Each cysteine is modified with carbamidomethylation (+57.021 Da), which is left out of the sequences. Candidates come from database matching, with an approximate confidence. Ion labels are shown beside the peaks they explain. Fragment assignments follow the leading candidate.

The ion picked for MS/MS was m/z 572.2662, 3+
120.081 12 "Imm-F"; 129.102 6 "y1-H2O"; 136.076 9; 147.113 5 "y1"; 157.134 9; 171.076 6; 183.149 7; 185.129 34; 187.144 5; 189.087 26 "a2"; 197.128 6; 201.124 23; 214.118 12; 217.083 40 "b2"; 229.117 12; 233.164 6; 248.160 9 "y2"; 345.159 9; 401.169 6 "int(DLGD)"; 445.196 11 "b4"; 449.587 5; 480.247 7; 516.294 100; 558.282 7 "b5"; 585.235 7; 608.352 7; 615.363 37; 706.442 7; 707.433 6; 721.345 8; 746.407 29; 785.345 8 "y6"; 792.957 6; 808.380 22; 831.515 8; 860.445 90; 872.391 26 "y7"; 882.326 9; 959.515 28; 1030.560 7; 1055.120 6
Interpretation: SEIDLGDISDM(ox)FQTK (confidence 99%)
Mods: oxidation on M11
Elemental formula: C72H115N17O29S
Calculated mass: 1713.7767 Da
Error: +0.0 ppm
Neutral mass: 1713.777 Da
Residues whose order the peaks leave open: S1-E2, I3-D4, G6-I8, D10-Q13

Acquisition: Species listed for the study: Spodoptera frugiperda and Trichoplusia ni. Conditions of this sample: strain: High Five; material: cells; extract: tryptic peptides, high pH reversed-phase prefractionated; method: MaxQuant Andromeda peak list, HCD FTMS. Digestion enzyme: trypsin. Fragment m/z values are singly charged equivalents where a charge could be assigned, and as recorded otherwise.